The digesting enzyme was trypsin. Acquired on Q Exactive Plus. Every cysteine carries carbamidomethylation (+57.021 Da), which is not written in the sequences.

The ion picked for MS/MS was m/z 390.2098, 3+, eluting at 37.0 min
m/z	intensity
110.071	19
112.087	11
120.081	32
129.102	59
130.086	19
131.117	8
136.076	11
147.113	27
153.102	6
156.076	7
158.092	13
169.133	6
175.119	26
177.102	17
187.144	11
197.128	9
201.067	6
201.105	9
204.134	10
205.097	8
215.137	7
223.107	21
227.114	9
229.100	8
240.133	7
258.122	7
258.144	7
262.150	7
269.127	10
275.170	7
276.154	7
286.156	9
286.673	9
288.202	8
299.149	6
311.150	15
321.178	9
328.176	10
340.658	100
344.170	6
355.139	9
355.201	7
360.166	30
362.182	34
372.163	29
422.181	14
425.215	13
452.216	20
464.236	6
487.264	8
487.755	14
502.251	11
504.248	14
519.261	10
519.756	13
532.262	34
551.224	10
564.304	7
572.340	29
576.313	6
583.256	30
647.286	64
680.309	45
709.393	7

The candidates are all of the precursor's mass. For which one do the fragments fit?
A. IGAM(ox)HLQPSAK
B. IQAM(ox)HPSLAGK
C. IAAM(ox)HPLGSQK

Answer B: IQAM(ox)HPSLAGK. The b and y ions that match come to 2 for A, 9 for B and 2 for C.

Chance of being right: 99%
Fragment assignments: 110.071 immonium H, 129.102 y1-H2O, 130.086 y1-NH3, 147.113 y1, 204.134 y2, 258.144 y3-NH3, 275.170 y3, 286.673 y6²⁺, 299.149 b5²⁺, 355.201 y7²⁺, 464.236 y9²⁺, 519.261 y10-H2O²⁺, 519.756 y10-NH3²⁺, 572.340 y6, 709.393 y7